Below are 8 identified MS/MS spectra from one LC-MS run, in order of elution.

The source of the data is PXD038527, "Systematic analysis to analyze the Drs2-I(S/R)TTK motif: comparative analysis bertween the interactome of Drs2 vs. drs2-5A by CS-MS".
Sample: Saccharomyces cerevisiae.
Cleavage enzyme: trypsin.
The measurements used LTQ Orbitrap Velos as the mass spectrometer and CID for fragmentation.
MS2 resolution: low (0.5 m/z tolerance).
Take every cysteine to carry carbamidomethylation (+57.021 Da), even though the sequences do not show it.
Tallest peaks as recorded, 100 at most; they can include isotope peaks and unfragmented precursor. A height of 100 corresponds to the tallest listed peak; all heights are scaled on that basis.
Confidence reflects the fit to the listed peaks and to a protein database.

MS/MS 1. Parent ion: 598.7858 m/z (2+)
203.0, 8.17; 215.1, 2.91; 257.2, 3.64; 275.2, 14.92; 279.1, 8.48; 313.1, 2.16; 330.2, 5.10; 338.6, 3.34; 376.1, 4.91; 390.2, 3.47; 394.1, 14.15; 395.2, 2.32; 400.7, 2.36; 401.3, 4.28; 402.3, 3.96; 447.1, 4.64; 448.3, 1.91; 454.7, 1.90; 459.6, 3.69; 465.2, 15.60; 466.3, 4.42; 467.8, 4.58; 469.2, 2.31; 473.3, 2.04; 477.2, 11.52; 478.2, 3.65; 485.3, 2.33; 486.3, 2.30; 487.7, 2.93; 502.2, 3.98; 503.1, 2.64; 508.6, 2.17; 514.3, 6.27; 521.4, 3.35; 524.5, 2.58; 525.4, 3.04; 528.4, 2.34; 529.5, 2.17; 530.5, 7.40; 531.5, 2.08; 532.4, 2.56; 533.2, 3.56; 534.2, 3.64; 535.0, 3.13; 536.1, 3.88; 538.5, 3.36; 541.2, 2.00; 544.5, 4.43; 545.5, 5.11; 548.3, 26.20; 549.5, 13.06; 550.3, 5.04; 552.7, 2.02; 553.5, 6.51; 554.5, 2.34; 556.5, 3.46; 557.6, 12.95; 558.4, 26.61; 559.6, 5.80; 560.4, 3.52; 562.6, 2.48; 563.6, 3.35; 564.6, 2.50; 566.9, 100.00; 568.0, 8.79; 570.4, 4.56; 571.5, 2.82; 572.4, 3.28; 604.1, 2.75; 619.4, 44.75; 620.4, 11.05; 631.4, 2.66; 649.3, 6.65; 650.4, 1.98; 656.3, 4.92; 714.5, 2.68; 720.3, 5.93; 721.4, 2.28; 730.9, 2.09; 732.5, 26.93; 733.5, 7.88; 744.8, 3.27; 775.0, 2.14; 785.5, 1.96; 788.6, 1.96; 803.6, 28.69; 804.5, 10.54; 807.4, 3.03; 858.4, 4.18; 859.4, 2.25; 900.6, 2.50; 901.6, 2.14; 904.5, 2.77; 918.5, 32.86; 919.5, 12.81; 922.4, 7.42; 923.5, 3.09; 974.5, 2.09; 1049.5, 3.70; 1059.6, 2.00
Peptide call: M(+15.99)MDALAASDKK (confidence 85%); MM(+15.99)DALAASDKK (confidence 15%)
Observed mass: 1195.557 Da
Assigned peaks (top candidate):
- y2, 275.2
- y3, 390.2
- y4, 477.2
- y5, 548.3
- y6, 619.4
- y7, 732.5
- y8, 803.6
- y9, 918.5
- y10, 1049.5
- b2, 279.1
- b3, 394.1
- b4, 465.2
- b6, 649.3
- b7, 720.3
- b8, 807.4
- b9, 922.4
- y2-H2O, 257.2
- y7-H2O, 714.5
- y8-H2O, 785.5
- y9-H2O, 900.6
- b3-H2O, 376.1
- b4-H2O, 447.1
- b3 isotope, 395.2
- b4 isotope, 466.3
- y4 isotope, 478.2
- y6 isotope, 620.4
- b6 isotope, 650.4
- b7 isotope, 721.4
- y7 isotope, 733.5
- y8 isotope, 804.5
- y9 isotope, 919.5
- b9 isotope, 923.5

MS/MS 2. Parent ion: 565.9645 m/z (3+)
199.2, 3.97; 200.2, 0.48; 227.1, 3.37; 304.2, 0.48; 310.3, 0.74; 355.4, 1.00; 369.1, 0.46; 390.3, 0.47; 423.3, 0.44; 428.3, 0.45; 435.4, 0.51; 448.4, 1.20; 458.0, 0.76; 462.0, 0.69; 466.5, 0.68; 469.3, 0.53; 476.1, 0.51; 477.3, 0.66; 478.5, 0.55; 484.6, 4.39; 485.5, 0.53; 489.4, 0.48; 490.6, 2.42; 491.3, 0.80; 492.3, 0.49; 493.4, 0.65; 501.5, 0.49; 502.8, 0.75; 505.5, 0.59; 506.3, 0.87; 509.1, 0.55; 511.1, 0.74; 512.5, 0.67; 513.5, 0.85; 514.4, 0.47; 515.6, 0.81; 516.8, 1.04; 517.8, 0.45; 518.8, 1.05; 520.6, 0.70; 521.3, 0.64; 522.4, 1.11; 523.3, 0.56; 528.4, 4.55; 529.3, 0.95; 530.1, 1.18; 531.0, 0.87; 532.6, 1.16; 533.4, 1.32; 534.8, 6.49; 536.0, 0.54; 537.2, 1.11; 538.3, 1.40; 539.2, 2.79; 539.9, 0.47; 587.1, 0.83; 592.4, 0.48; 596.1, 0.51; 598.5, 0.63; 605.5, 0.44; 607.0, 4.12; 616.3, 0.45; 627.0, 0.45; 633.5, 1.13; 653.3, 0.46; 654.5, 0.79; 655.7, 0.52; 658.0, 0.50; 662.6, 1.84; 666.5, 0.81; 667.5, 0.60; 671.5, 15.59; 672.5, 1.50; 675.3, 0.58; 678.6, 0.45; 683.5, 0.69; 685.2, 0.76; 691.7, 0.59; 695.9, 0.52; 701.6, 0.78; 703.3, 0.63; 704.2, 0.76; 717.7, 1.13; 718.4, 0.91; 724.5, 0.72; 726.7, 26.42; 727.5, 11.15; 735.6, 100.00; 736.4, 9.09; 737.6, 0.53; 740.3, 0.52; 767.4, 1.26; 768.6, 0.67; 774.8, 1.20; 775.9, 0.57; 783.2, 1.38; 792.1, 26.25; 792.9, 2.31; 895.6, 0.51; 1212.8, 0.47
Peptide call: ILQETSEKTDQIYK (confidence 99%)
Observed mass: 1694.872 Da
Assigned peaks:
- y10 2+, 607.0
- y11 2+, 671.5
- y12 2+, 735.6
- y12 3+, 490.6
- y13 2+, 792.1
- y13 3+, 528.4
- b2, 227.1
- a2, 199.2
- y12-H2O 2+ or y12-NH3 2+, 726.7

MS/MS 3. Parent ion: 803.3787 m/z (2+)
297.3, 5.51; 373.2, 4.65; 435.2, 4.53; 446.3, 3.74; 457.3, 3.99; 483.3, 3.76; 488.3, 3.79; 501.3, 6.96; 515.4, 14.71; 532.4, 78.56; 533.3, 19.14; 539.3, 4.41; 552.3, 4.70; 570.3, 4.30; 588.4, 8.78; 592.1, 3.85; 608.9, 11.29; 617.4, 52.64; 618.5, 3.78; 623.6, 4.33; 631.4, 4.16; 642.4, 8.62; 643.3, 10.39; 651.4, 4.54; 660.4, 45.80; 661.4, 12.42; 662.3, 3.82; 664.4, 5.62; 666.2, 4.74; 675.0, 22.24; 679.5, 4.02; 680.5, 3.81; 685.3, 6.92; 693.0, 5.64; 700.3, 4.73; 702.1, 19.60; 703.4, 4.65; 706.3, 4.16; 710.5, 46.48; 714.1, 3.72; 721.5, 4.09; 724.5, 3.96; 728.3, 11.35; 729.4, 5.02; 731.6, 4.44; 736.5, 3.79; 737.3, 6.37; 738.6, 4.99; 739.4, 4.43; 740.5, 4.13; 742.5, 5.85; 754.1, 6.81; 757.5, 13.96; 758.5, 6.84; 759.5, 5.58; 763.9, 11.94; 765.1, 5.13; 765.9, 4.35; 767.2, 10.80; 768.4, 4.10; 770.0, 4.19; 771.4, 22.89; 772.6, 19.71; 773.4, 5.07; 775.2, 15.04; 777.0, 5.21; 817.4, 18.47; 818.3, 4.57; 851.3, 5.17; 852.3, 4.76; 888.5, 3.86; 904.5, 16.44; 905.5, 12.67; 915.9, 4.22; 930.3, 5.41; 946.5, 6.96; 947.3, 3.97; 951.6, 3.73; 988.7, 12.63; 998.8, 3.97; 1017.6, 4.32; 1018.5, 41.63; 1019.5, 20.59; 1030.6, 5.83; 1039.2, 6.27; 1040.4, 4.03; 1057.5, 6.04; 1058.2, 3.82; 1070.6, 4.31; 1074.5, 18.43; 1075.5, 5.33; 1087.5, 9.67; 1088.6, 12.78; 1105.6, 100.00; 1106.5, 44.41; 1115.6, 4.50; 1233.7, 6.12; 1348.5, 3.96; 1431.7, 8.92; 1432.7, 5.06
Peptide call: GEADKSNDEQPFIR (confidence 99%)
Observed mass: 1604.743 Da
Assigned peaks:
- y3, 435.2
- y4, 532.4
- y5, 660.4
- y7, 904.5
- y8, 1018.5
- y9, 1105.6
- y10, 1233.7
- y10 2+, 617.4
- y11 2+, 675.0
- y12 2+, 710.5
- b4, 373.2
- b5, 501.3
- b6, 588.4
- b8, 817.4
- b9, 946.5
- b10, 1074.5
- b13, 1431.7
- y4-NH3, 515.4
- y5-H2O, 642.4
- y5-NH3, 643.3
- y6-H2O, 771.4
- y9-H2O, 1087.5
- y9-NH3, 1088.6
- b5-H2O, 483.3
- b6-H2O, 570.3
- b7-NH3, 685.3
- b10-NH3, 1057.5
- y4 isotope, 533.3
- y5 isotope, 661.4
- b8 isotope, 818.3
- b9 isotope, 947.3
- y8 isotope, 1019.5
- b10 isotope, 1075.5
- y9 isotope, 1106.5
- b13 isotope, 1432.7

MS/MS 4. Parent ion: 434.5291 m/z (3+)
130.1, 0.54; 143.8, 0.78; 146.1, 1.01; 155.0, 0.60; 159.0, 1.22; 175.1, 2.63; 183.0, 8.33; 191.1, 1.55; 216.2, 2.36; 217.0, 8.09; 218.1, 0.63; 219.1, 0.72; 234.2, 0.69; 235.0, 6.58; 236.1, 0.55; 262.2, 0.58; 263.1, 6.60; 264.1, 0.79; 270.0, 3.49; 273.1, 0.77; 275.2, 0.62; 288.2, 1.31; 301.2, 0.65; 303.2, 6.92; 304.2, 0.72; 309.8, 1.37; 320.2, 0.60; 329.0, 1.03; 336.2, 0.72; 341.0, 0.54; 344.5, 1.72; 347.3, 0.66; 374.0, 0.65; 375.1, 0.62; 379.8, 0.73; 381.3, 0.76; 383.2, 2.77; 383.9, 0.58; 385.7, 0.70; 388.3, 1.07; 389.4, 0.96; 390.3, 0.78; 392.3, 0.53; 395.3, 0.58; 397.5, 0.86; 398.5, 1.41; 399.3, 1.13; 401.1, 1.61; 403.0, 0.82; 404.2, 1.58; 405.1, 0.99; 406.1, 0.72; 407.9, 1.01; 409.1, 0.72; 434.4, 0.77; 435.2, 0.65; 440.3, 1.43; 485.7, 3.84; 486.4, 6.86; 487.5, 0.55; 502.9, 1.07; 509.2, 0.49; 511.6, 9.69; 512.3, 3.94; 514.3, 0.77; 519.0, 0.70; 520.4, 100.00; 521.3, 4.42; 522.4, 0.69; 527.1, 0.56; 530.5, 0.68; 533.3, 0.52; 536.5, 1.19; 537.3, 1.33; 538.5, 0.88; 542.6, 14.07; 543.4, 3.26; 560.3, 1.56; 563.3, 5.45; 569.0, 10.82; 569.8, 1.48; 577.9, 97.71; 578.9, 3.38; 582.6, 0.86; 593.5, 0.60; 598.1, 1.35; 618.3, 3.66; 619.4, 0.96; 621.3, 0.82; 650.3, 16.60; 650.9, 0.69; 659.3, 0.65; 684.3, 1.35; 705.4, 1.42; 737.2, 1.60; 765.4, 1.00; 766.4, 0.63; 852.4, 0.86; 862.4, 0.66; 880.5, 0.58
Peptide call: FDCNFWEKR (confidence 99%)
Observed mass: 1300.565 Da
Assigned peaks:
- y1, 175.1
- y2, 303.2
- y3 2+, 217.0
- y4, 618.3
- y5 2+, 383.2
- y7 2+, 520.4
- y8 2+, 577.9
- b2, 263.1
- y8-H2O 2+, 569.0
- a2, 235.0
- y7-H2O 2+ or y7-NH3 2+, 511.6
- y4 isotope, 619.4

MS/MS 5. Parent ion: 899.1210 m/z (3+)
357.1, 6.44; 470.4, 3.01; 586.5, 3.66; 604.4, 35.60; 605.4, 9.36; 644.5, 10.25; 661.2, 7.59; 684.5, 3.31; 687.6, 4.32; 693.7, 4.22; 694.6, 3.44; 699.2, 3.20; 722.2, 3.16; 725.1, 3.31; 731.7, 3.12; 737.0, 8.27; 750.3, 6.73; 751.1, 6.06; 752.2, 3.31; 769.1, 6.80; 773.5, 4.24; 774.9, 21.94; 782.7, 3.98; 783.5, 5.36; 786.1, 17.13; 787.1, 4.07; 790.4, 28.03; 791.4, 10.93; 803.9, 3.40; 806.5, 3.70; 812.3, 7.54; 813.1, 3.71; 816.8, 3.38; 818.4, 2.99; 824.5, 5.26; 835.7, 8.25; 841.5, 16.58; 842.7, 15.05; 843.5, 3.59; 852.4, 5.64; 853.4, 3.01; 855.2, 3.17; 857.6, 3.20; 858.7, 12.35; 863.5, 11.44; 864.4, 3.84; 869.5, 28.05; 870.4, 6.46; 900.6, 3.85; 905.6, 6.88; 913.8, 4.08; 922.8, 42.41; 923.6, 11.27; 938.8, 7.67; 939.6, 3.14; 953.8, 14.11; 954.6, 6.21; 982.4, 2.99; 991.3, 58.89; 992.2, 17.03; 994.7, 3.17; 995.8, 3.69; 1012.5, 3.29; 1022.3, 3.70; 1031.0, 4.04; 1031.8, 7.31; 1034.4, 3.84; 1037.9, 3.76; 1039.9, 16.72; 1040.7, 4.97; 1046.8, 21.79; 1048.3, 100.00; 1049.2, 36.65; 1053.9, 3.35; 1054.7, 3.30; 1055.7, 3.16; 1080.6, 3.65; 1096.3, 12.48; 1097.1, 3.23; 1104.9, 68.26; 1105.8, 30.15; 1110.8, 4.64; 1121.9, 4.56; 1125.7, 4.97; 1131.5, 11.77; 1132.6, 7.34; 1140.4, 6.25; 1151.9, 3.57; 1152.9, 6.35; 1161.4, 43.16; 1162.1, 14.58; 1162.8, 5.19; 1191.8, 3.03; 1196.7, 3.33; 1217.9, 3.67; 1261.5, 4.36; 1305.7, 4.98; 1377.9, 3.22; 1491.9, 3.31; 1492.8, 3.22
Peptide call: SSSILLNHCIALVRPEDADASSPSR (confidence 99%)
Observed mass: 2694.341 Da
Assigned peaks:
- y6, 604.4
- y8, 790.4
- y10, 1034.4
- y11, 1131.5
- y12 2+, 644.5
- y15 2+, 786.1
- y17 2+, 922.8
- y18 2+, 991.3
- y19 2+, 1048.3
- y20 2+, 1104.9
- y20 3+, 737.0
- y21 2+, 1161.4
- b8, 852.4
- b9, 1012.5
- b11, 1196.7
- b17 2+, 953.8
- b19 2+, 1046.8
- y21 3+ or b14-NH3 2+, 774.9
- y23 3+ or b24 3+, 841.5
- y6 isotope, 605.4
- y8 isotope, 791.4
- b8 isotope, 853.4
- y11 isotope, 1132.6

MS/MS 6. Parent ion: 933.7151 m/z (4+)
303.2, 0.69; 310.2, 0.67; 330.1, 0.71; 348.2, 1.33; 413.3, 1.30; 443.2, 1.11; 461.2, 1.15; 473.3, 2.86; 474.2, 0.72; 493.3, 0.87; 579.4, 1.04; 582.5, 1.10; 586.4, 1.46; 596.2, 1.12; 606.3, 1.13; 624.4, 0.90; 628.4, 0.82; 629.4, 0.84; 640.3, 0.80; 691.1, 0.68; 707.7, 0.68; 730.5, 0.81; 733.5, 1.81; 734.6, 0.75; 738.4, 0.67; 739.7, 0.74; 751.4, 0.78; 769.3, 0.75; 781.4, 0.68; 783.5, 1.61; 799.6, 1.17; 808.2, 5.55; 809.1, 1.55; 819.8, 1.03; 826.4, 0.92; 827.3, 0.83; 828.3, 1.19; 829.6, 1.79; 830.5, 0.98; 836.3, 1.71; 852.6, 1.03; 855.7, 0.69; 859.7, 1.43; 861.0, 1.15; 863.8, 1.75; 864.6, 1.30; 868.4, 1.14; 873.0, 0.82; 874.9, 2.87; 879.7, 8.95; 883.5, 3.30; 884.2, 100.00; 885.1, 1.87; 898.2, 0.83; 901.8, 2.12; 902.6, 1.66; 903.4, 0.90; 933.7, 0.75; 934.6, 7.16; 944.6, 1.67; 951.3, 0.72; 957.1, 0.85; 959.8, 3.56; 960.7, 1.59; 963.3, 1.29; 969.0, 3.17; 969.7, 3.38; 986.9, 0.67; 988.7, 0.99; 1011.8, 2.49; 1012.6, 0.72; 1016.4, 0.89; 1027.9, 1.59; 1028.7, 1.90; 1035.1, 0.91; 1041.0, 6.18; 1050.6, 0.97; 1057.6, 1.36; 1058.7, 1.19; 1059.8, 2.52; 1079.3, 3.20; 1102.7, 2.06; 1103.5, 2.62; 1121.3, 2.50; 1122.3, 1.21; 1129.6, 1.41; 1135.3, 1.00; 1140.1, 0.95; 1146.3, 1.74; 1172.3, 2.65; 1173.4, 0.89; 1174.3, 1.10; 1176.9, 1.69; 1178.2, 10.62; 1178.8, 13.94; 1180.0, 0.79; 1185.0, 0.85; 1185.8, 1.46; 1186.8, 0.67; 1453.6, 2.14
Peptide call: TVPEADSKPSTIHQSVHSTDISNDKLDFLSSFTK (confidence 90%)
Observed mass: 3730.831 Da
Assigned peaks:
- y14 2+, 808.2
- y17 2+, 959.8
- y20 2+, 1121.3
- y26 3+, 969.0
- y30 3+, 1102.7
- y32 3+, 1178.2
- b20 2+, 1059.8

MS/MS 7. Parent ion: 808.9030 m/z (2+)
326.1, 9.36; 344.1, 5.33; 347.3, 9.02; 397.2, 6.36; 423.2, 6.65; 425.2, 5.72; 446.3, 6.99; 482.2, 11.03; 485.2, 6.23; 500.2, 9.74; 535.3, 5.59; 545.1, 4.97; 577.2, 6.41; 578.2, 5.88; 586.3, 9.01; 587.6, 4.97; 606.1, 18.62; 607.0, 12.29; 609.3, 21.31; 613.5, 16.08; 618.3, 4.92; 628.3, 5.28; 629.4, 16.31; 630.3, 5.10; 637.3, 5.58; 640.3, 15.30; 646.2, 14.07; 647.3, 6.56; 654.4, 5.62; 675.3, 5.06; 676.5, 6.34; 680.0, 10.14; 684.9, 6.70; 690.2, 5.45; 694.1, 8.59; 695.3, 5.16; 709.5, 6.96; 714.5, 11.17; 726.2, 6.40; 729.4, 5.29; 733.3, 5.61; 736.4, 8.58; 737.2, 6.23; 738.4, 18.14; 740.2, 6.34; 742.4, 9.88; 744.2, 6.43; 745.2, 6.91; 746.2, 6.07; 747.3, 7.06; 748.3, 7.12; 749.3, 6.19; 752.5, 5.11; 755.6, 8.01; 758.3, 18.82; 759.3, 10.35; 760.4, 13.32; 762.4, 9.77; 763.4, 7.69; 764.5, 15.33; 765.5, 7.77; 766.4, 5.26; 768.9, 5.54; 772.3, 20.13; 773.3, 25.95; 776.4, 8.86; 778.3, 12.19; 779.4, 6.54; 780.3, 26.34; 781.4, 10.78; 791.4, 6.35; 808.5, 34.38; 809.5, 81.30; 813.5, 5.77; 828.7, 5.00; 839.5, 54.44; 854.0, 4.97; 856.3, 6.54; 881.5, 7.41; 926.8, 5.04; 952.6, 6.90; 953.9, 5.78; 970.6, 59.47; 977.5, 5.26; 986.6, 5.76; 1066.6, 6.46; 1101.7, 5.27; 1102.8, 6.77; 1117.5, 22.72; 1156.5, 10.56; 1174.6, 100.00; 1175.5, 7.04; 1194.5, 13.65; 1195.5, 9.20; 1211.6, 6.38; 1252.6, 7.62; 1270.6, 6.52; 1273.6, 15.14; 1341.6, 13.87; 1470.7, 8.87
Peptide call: ETLVGFMTEYVATR (confidence 99%)
Observed mass: 1615.791 Da
Assigned peaks:
- y3, 347.3
- y4, 446.3
- y5, 609.3
- y6, 738.4
- y7, 839.5
- y8, 970.6
- y9, 1117.5
- y10, 1174.6
- y11, 1273.6
- y11 2+, 637.3
- y12 2+, 694.1
- b3, 344.1
- b5, 500.2
- b6, 647.3
- b7, 778.3
- b11, 1270.6
- b12, 1341.6
- y10-H2O, 1156.5
- y13-NH3, 1470.7
- b3-H2O, 326.1
- b4-H2O, 425.2
- b5-H2O, 482.2
- b6-H2O, 629.4
- b7-H2O, 760.4
- b11-H2O, 1252.6
- b7 isotope, 779.4
- y10 isotope, 1175.5

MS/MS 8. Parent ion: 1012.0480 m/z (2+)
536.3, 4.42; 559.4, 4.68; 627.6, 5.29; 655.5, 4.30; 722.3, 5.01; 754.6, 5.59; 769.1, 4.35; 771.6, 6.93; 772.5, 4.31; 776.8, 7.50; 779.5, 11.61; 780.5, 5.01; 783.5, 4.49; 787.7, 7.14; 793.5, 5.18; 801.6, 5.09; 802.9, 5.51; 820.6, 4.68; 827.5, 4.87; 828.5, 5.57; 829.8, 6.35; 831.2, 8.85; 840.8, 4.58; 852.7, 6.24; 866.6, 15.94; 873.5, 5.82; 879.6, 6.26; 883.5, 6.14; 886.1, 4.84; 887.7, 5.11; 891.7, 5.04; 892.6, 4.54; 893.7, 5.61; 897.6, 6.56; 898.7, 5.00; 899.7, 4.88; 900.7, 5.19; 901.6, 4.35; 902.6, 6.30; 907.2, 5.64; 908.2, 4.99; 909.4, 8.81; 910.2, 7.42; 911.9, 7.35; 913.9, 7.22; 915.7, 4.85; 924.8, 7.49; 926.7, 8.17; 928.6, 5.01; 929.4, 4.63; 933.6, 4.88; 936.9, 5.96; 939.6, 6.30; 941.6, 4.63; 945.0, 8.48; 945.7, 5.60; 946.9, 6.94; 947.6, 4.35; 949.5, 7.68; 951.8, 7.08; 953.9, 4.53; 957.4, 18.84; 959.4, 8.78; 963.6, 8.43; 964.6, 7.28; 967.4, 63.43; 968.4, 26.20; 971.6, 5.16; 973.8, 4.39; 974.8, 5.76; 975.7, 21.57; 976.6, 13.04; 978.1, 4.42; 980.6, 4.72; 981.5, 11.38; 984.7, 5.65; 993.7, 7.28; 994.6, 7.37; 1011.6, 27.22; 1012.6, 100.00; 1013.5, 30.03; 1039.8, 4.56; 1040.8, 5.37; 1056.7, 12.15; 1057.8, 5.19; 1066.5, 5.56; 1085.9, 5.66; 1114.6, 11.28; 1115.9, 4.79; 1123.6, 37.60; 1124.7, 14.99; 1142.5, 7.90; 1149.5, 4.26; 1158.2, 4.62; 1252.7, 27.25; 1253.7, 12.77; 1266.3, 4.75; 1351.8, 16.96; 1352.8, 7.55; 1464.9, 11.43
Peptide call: IFLGQLVEGVTSNETFLR (confidence 99%)
Observed mass: 2022.081 Da
Assigned peaks:
- y4, 536.3
- y6, 779.5
- y7, 866.6
- y8, 967.4
- y9, 1066.5
- y10, 1123.6
- y11, 1252.7
- y12, 1351.8
- y13, 1464.9
- b5, 559.4
- b7, 771.6
- b8, 900.7
- b10, 1056.7
- y8-H2O, 949.5
- b6-NH3, 655.5
- b7-NH3, 754.6
- b8-NH3, 883.5
- b9-H2O, 939.6
- b10-NH3, 1039.8
- b7 isotope, 772.5
- y6 isotope, 780.5
- y8 isotope, 968.4
- b10 isotope, 1057.8
- y10 isotope, 1124.7
- y11 isotope, 1253.7
- y12 isotope, 1352.8